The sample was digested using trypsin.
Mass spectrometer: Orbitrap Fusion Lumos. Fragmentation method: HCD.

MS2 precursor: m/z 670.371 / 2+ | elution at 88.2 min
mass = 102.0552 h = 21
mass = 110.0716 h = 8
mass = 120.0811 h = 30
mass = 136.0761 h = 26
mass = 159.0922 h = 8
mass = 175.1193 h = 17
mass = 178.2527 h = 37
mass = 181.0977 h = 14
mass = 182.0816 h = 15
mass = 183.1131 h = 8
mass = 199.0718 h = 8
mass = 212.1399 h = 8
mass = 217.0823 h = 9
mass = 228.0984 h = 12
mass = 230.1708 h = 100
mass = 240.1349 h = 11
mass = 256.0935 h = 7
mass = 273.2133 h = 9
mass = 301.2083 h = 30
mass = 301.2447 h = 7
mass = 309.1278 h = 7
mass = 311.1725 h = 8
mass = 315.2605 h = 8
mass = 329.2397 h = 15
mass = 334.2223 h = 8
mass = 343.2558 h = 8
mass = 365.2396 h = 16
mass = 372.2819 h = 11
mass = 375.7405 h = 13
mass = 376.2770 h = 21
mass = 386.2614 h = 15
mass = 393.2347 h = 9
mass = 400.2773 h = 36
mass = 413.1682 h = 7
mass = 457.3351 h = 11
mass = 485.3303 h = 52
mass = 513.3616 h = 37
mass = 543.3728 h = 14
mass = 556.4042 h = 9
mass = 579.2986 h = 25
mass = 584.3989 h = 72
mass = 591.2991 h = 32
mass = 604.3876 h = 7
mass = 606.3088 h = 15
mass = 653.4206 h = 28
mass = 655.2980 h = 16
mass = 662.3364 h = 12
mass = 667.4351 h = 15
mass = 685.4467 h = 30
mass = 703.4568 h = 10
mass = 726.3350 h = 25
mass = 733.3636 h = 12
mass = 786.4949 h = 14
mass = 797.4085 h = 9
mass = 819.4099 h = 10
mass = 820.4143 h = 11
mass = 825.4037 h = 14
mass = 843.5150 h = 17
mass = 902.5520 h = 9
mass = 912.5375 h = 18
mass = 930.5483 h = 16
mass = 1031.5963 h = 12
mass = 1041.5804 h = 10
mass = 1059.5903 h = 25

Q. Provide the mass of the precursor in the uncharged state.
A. Evaluating 2 × (m/z − 1.00728) gives 1338.727 Da.

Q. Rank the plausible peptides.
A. (tmt)-VGVVTTGSEVY, 0.99

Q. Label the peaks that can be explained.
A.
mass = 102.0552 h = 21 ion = immonium E
mass = 110.0716 h = 8 ion = ?
mass = 120.0811 h = 30 ion = ?
mass = 136.0761 h = 26 ion = immonium Y
mass = 159.0922 h = 8 ion = ?
mass = 175.1193 h = 17 ion = ?
mass = 178.2527 h = 37 ion = ?
mass = 181.0977 h = 14 ion = ?
mass = 182.0816 h = 15 ion = y1
mass = 183.1131 h = 8 ion = ?
mass = 199.0718 h = 8 ion = ?
mass = 212.1399 h = 8 ion = ?
mass = 217.0823 h = 9 ion = ?
mass = 228.0984 h = 12 ion = ?
mass = 230.1708 h = 100 ion = cleaved tag
mass = 240.1349 h = 11 ion = ?
mass = 256.0935 h = 7 ion = ?
mass = 273.2133 h = 9 ion = ?
mass = 301.2083 h = 30 ion = ?
mass = 301.2447 h = 7 ion = a1
mass = 309.1278 h = 7 ion = ?
mass = 311.1725 h = 8 ion = ?
mass = 315.2605 h = 8 ion = ?
mass = 329.2397 h = 15 ion = b1
mass = 334.2223 h = 8 ion = ?
mass = 343.2558 h = 8 ion = ?
mass = 365.2396 h = 16 ion = ?
mass = 372.2819 h = 11 ion = ?
mass = 375.7405 h = 13 ion = ?
mass = 376.2770 h = 21 ion = ?
mass = 386.2614 h = 15 ion = b2
mass = 393.2347 h = 9 ion = ?
mass = 400.2773 h = 36 ion = ?
mass = 413.1682 h = 7 ion = ?
mass = 457.3351 h = 11 ion = a3
mass = 485.3303 h = 52 ion = b3
mass = 513.3616 h = 37 ion = ?
mass = 543.3728 h = 14 ion = ?
mass = 556.4042 h = 9 ion = a4
mass = 579.2986 h = 25 ion = ?
mass = 584.3989 h = 72 ion = b4
mass = 591.2991 h = 32 ion = ?
mass = 604.3876 h = 7 ion = ?
mass = 606.3088 h = 15 ion = ?
mass = 653.4206 h = 28 ion = ?
mass = 655.2980 h = 16 ion = y6
mass = 662.3364 h = 12 ion = ?
mass = 667.4351 h = 15 ion = b5-H2O
mass = 685.4467 h = 30 ion = b5
mass = 703.4568 h = 10 ion = ?
mass = 726.3350 h = 25 ion = ?
mass = 733.3636 h = 12 ion = ?
mass = 786.4949 h = 14 ion = b6
mass = 797.4085 h = 9 ion = ?
mass = 819.4099 h = 10 ion = ?
mass = 820.4143 h = 11 ion = ?
mass = 825.4037 h = 14 ion = ?
mass = 843.5150 h = 17 ion = b7
mass = 902.5520 h = 9 ion = a8
mass = 912.5375 h = 18 ion = b8-H2O
mass = 930.5483 h = 16 ion = b8
mass = 1031.5963 h = 12 ion = a9
mass = 1041.5804 h = 10 ion = b9-H2O
mass = 1059.5903 h = 25 ion = b9

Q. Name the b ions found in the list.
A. b1, b2, b3, b4, b5, b6, b7, b8 and b9.